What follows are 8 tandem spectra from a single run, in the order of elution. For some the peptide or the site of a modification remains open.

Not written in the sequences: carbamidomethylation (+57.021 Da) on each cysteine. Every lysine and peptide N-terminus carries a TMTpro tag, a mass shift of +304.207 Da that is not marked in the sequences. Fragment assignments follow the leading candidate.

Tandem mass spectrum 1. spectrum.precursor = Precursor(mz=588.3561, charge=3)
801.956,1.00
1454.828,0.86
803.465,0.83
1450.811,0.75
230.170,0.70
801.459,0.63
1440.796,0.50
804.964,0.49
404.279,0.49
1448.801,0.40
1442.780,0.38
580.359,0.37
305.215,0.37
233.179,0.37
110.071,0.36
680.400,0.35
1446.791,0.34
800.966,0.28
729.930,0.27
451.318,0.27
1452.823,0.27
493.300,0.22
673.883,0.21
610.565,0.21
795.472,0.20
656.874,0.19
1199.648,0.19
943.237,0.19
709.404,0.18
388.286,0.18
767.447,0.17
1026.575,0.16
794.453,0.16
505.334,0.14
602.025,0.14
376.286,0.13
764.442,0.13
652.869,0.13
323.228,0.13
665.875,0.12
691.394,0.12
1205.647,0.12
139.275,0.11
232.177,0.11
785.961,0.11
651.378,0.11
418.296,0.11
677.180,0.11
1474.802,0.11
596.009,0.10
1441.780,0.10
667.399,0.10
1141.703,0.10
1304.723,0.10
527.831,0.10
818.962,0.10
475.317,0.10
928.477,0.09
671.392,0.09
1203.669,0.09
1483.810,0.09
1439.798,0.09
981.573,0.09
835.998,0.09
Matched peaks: 305.22 -> whole tag; 376.29 -> a1; 404.28 -> b1; 451.32 -> y1; 527.83 -> b4 2+; 580.36 -> y2; 656.87 -> b6 2+; 671.39 -> y6-H2O 2+; 691.39 -> y3-H2O; 709.40 -> y3; 1141.70 -> y4
Proposed peptide: VSMKEEK
Match probability: 98%
Error: -0.9 ppm
Protein match: Neurofilament medium polypeptide (NEFM, P07197)
Peptide ends: one end was not made by the enzyme

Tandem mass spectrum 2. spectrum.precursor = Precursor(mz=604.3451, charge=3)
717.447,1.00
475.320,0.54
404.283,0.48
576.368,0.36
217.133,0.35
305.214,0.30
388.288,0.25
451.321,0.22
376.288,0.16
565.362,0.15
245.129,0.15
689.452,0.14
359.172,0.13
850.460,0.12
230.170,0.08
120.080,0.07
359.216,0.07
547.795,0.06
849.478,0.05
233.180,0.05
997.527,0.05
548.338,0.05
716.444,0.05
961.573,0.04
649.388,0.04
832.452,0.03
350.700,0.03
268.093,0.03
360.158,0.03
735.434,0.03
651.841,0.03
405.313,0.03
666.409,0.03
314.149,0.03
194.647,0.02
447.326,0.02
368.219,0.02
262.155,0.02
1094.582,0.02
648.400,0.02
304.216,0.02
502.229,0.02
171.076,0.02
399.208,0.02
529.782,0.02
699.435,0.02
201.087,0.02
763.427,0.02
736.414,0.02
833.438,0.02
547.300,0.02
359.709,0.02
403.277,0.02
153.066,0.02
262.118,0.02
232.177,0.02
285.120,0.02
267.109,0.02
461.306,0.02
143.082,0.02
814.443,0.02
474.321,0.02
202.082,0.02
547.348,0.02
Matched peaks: nothing assigned
Proposed peptide: no peptide assigned

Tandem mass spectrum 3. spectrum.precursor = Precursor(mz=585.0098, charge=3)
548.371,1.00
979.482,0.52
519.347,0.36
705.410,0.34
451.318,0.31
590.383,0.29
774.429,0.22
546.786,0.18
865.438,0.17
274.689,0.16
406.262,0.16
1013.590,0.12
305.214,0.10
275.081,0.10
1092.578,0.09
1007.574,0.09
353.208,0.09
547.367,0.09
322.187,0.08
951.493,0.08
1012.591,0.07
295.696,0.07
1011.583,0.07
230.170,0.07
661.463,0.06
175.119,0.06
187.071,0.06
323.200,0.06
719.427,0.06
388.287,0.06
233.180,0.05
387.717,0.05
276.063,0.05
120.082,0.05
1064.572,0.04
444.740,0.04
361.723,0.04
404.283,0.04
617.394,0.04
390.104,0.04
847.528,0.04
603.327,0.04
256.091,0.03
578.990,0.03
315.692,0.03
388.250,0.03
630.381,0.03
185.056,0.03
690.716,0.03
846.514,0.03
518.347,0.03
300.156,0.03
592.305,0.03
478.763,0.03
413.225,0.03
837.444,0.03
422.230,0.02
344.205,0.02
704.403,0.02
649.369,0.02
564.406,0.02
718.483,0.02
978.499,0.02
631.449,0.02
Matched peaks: 187.07 -> internal AD; 274.69 -> y2 2+; 275.08 -> internal CN; 276.06 -> internal DC; 300.16 -> internal LAD; 305.21 -> whole tag; 390.10 -> internal DCN; 406.26 -> b1; 451.32 -> y1; 519.35 -> b2; 548.37 -> y2; 590.38 -> b3; 661.46 -> y3; 705.41 -> b4; 837.44 -> a5; 865.44 -> b5; 951.49 -> a6; 979.48 -> b6; 1064.57 -> a7; 1092.58 -> b7
Proposed peptide: TLADCNLLPK
Match probability: 99%
Error: -1.4 ppm
Peptide ends: one end was not made by the enzyme

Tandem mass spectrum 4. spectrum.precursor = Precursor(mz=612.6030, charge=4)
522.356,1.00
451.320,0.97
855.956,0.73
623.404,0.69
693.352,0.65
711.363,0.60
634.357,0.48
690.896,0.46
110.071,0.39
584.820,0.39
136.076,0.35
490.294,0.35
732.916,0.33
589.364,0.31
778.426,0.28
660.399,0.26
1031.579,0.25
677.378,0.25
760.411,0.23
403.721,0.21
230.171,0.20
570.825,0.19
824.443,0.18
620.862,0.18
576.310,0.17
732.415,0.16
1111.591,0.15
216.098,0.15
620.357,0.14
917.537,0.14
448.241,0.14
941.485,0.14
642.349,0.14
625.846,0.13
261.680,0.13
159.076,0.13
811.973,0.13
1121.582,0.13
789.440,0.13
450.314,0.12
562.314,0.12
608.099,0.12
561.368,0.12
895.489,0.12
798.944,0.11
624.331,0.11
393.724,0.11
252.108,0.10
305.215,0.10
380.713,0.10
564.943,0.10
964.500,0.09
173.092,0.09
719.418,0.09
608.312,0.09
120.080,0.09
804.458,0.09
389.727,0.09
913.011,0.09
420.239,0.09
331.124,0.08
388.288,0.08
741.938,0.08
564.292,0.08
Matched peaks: 110.07 -> imm H; 159.08 -> internal AS; 173.09 -> internal TA; 216.10 -> internal TN; 252.11 -> internal NH; 261.68 -> y2 2+; 305.22 -> whole tag; 331.12 -> internal TND; 451.32 -> y1; 490.29 -> b3; 522.36 -> y2; 561.37 -> a4; 576.31 -> b10-NH3 2+; 584.82 -> b10 2+; 589.36 -> b4; 608.10 -> p-NH3 4+; 623.40 -> y3; 625.85 -> b11-NH3 2+; 634.36 -> b11 2+; 660.40 -> b5; 690.90 -> b12 2+; 732.42 -> b13-H2O 2+; 732.92 -> b13-NH3 2+; 789.44 -> b14-H2O 2+; 804.46 -> b7; 855.96 -> b15 2+; 917.54 -> b8; 1031.58 -> b9
Proposed peptide: AGGVASGLNHVLTNDLTAK as its M+1 isotope
Match probability: 99%
Protein match: Scinderin (SCIN, Q9Y6U3)

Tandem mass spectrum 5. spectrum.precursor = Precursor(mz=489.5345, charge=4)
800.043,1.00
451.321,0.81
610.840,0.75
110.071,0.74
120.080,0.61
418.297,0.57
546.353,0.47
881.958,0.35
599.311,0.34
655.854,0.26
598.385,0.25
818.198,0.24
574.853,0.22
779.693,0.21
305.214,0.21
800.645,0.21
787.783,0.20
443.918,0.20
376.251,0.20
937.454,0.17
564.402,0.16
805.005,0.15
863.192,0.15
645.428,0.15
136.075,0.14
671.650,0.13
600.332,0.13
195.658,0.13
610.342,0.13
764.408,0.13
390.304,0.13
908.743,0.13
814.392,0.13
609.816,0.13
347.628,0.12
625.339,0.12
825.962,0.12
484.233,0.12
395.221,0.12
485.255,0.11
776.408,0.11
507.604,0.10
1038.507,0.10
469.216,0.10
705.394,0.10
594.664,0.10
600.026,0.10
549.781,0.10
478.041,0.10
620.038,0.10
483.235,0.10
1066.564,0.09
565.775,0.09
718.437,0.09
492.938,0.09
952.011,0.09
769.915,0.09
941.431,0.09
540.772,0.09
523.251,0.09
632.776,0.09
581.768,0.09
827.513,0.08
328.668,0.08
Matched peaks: 110.07 -> imm H; 120.08 -> imm F; 305.21 -> whole tag; 390.30 -> a1; 418.30 -> b1; 451.32 -> y1; 485.26 -> y5 2+; 540.77 -> y6-H2O 2+; 546.35 -> b2; 549.78 -> y6 2+; 598.39 -> y2; 599.31 -> y7 2+; 645.43 -> b3; 655.85 -> y8 2+; 705.39 -> y9 2+
Proposed peptide: IQVLVEPDHFK + a sodium ion in place of a proton (+21.982 Da) (site open)
Match probability: 90%
Protein match: Galectin-3 (LGALS3, P17931)

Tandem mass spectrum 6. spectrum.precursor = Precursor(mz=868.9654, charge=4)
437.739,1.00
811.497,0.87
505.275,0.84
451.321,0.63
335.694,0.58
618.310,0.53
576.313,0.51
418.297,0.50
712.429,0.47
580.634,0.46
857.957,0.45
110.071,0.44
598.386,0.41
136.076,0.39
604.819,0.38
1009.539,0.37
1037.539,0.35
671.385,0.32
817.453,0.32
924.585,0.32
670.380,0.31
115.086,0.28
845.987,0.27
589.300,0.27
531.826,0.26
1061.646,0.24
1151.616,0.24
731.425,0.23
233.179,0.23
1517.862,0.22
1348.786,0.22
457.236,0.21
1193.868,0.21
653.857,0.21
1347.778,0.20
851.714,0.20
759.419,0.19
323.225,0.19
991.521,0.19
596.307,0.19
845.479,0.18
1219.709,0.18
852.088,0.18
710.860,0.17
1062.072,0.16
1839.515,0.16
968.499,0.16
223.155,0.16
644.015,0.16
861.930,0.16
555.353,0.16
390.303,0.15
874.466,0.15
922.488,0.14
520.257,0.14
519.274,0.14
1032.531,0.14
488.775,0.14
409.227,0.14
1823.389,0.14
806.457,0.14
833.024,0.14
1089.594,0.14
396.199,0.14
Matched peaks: 110.07 -> imm H; 136.08 -> imm Y; 335.69 -> b3 2+; 390.30 -> a1; 409.23 -> b4 2+; 418.30 -> b1; 437.74 -> b5 2+; 451.32 -> y1; 519.27 -> b6 2+; 555.35 -> b2; 598.39 -> y2; 670.38 -> b3; 671.39 -> b3 iso1; 712.43 -> y3; 811.50 -> y4; 817.45 -> b4; 845.48 -> y14 2+; 845.99 -> y14 2+ iso1; 874.47 -> b5; 924.59 -> y5; 968.50 -> b15-NH3 2+; 1009.54 -> a6; 1037.54 -> b6; 1061.65 -> y6; 1219.71 -> y8; 1347.78 -> y10; 1348.79 -> y10 iso1; 1517.86 -> y12
Proposed peptide: LHDFGYRGVSSQETAGIGASAHLVNFK as its M+3 isotope
Match probability: 85%
Runners-up: LHDFGYRGVSSQ(+0.98)ETAGIGASAHLVNFK as its M+2 isotope [15%]
Deamidation and a 13C precursor both add about 1 Da.
Protein match: Nicotinamide phosphoribosyltransferase (NAMPT, P43490)

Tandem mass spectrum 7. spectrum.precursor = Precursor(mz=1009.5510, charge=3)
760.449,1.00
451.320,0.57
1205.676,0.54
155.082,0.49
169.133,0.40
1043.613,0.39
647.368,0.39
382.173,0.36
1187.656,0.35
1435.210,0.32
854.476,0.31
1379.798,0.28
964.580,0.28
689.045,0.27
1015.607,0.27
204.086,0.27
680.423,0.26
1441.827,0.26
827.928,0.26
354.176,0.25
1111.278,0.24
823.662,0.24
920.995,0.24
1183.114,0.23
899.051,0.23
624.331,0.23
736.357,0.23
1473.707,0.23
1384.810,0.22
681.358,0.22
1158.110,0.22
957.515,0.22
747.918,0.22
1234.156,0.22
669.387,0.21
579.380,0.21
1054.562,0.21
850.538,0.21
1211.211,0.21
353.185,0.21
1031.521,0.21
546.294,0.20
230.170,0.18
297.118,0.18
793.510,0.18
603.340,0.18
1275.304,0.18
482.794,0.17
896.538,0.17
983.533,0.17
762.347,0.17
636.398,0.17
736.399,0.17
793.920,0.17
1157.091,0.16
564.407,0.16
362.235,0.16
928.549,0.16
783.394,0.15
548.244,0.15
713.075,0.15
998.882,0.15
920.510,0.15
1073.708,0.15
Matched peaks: 362.24 -> b1; 382.17 -> internal PP(+15.99)GN; 451.32 -> y1; 482.79 -> y7 2+; 579.38 -> y3; 603.34 -> y10 2+; 647.37 -> b4; 680.42 -> y4; 736.40 -> y13-H2O 2+; 760.45 -> b5; 793.51 -> y5; 793.92 -> y14 2+; 850.54 -> y6; 920.51 -> y17 2+; 964.58 -> y7; 983.53 -> y19-H2O 2+; 1015.61 -> a8; 1043.61 -> b8; 1187.66 -> b10; 1205.68 -> y10
Proposed peptide: GEVGLP(+15.99)GLSGPVGPP(+15.99)GNP(+15.99)GANGLTGAK
Match probability: 70%

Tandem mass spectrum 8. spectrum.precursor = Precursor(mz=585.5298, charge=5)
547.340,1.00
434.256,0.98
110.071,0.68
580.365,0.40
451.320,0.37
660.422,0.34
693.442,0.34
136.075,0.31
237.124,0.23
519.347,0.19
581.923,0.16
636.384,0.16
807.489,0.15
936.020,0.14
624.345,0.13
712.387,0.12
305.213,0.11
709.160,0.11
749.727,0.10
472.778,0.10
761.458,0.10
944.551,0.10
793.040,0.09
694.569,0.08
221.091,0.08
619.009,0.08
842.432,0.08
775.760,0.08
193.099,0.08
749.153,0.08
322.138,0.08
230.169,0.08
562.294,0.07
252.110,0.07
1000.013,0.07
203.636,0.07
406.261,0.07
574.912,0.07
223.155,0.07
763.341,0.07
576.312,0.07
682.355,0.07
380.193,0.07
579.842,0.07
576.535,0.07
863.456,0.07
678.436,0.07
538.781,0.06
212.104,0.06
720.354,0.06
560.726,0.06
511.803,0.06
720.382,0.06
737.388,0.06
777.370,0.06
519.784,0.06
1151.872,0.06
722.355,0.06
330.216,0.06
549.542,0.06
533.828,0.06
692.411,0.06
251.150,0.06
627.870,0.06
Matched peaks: 110.07 -> imm H; 136.08 -> imm Y; 193.10 -> internal YG-CO; 221.09 -> internal YG; 223.16 -> internal HI-CO; 251.15 -> internal HI; 252.11 -> internal HN; 305.21 -> whole tag; 322.14 -> internal TYG; 380.19 -> internal EHI; 406.26 -> a1; 434.26 -> b1; 451.32 -> y1; 472.78 -> y5 2+; 519.35 -> a2; 547.34 -> b2; 579.84 -> y7 2+; 580.37 -> y2; 581.92 -> p-NH3 5+; 624.35 -> y13 3+; 627.87 -> y8-NH3 2+; 636.38 -> y8 2+; 660.42 -> b3; 693.44 -> y3; 712.39 -> y15 3+; 761.46 -> y10 2+; 807.49 -> y4; 936.02 -> y13 2+; 944.55 -> y5
Proposed peptide: EILQTYGYEHILTLHNLEK as its M+1 isotope
Match probability: 99%
Protein match: Vacuolar protein sorting-associated protein 33A (VPS33A, Q96AX1)

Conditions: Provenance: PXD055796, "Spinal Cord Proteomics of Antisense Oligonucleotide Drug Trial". Species sampled: Homo sapiens. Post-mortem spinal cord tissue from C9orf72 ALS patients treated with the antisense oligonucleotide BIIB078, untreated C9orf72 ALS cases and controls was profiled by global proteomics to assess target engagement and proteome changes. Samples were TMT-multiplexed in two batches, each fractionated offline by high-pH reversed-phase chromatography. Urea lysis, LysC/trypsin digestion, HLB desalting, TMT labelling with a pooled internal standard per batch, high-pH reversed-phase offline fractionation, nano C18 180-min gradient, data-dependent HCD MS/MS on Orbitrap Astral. Sample details: run type: fraction series; material: spinal cord tissue; extract: high-pH reversed-phase peptide fraction; fraction: 06. Peptides were produced with trypsin as the protease. Peptides were fragmented with HCD and the spectra were recorded on Orbitrap Astral.